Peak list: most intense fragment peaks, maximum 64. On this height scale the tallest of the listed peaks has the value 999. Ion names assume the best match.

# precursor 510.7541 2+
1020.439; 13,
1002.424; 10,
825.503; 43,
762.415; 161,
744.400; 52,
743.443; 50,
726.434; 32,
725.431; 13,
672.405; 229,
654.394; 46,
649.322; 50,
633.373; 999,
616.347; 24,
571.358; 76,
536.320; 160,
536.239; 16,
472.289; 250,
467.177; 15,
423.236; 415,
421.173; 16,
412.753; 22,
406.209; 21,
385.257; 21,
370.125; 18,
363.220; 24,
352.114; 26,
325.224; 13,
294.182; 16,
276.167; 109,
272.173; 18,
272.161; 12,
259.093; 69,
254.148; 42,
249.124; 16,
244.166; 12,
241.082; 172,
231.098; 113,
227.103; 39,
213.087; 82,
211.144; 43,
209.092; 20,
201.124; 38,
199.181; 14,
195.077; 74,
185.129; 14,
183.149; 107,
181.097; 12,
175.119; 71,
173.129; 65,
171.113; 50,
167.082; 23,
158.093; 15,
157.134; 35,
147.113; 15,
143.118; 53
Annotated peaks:
y1	175.119
y2	276.167
y3	423.236
y4	536.320
y5	633.373
y6	762.415
b2	259.093
y1-NH3	158.093
y3-NH3	406.209
y5-NH3	616.347
y6-H2O	744.400
b2-H2O	241.082
b3-H2O	370.125
b4-H2O	467.177
a2	231.098
int(PI-CO)	183.149
int(EP-H2O)	209.092
int(PI)	211.144
int(EP)	227.103
int(FT)	249.124
Assignment: EEEPIFTR [very high, 99%]
Mods: none
Mass error: +1.2 ppm
Matched intensity: 63%
Bonds covered: 6 of 7
Source protein: Protein PRRC2C (Prrc2c, Q3TLH4)
Protein positions: 600-607
Precursor neutral mass: 1019.494 Da
Order not fixed by the main ion series: none

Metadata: The sample was obtained from Mus musculus. Sample conditions: material: RNA pull-down eluate from differentiated neuronal cell lysate; extract: desthiobiotinylated RNA affinity purification. The digestion used trypsin. Tandem mass spectra were obtained on Q Exactive HF. Fragment m/z values are singly charged equivalents where a charge could be assigned, and as recorded otherwise.